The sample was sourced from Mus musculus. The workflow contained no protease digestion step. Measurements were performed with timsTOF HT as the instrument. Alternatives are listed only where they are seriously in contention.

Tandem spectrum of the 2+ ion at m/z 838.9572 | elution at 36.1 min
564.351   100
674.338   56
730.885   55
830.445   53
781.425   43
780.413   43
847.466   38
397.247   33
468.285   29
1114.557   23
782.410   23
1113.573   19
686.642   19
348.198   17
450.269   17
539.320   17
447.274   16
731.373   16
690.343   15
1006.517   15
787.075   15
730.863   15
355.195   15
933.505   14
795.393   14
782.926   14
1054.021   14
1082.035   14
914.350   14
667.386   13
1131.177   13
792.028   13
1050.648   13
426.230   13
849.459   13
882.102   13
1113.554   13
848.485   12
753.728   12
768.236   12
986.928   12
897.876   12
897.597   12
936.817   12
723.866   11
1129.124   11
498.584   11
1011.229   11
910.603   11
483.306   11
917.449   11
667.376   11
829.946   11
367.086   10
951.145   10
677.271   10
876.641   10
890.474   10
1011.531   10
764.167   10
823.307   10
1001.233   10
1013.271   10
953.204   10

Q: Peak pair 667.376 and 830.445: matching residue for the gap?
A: Observed 163.069, residue mass 163.063, matched to tyrosine (Y).

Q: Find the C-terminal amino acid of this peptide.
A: Valine, symbol V.

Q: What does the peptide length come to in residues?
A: Number of residues: 16.

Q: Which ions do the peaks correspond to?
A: 355.195 int. PSVA | 397.247 b4 | 447.274 int. PHLV | 450.269 b5-18 | 468.285 b5 | 539.320 b6 | 564.351 y5 | 667.376 b7 | 674.338 b13(2+) | 730.885 b14(2+) | 780.413 b15(2+) | 782.410 y15(2+) | 829.946 p-18(2+) | 830.445 b8 | 847.466 y8 | 1113.554 b11

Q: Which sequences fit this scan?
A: LPSVAAQYPADPHLVV 0.99